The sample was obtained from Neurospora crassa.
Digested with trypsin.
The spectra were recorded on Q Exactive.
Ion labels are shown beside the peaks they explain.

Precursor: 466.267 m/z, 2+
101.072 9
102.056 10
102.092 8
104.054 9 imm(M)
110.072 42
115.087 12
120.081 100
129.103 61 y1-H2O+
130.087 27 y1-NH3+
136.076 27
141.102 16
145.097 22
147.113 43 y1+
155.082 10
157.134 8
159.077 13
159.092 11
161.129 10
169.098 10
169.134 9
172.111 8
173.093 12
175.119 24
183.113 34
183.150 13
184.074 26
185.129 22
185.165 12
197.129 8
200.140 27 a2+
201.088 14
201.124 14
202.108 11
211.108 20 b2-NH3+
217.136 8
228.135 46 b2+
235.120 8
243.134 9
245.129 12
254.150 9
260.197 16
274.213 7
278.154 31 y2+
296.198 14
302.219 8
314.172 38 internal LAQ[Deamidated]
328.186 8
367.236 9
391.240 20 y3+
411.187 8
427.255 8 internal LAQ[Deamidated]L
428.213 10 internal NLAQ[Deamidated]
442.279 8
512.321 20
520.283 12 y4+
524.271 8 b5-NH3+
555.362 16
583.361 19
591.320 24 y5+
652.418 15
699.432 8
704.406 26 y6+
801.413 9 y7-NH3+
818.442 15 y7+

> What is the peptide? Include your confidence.
LNLAQ[Deamidated]LMK
Confidence: 99%

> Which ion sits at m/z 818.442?
m/z 818.442 corresponds to y7+, i.e. the last 7 residues (NLAQLMK), charge 1+.